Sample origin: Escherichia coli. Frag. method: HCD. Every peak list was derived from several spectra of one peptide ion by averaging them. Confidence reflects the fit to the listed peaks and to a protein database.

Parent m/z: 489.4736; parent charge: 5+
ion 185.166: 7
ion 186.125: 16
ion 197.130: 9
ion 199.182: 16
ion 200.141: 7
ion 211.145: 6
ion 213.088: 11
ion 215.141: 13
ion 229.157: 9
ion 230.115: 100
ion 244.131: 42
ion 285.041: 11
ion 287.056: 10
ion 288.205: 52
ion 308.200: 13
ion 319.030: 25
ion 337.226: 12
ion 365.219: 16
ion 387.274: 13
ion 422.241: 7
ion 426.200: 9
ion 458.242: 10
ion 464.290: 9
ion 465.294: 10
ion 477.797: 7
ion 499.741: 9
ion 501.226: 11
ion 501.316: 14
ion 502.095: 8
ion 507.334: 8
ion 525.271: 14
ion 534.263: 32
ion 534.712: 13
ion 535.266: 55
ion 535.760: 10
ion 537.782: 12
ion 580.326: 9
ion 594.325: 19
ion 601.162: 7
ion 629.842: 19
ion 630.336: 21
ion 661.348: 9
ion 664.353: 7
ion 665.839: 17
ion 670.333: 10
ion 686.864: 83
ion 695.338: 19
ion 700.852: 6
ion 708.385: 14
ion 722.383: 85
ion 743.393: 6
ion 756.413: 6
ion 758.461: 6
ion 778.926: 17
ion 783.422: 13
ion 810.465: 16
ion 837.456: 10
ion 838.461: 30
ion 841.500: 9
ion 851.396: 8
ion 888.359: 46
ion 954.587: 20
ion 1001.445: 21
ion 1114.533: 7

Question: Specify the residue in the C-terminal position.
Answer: Arginine, symbol R.

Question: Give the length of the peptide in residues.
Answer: Length: 22 residues.

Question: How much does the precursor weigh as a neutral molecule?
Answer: 2442.332 Da, calculated as (m/z − 1.00728) × 5.

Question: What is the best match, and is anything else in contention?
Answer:
1. LGSQFHIPHGLANALLIC(cam)NVIR	0.99

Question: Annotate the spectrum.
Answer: 288.205 -> y2, 387.274 -> y3, 501.316 -> y4, 661.348 -> y5, 670.333 -> b6, 783.422 -> b7, 537.782 -> b10++, 594.325 -> b11++, 629.842 -> b12++, 686.864 -> b13++, 458.242 -> b13+++, 722.383 -> b14++, 778.926 -> b15++, 630.336 -> b12++ 13C

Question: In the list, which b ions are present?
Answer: b6, b7, b10, b11, b12, b13, b14 and b15.

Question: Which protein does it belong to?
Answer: Bifunctional aldehyde-alcohol dehydrogenase AdhE (adhE, P0A9Q7), residues 729 to 750.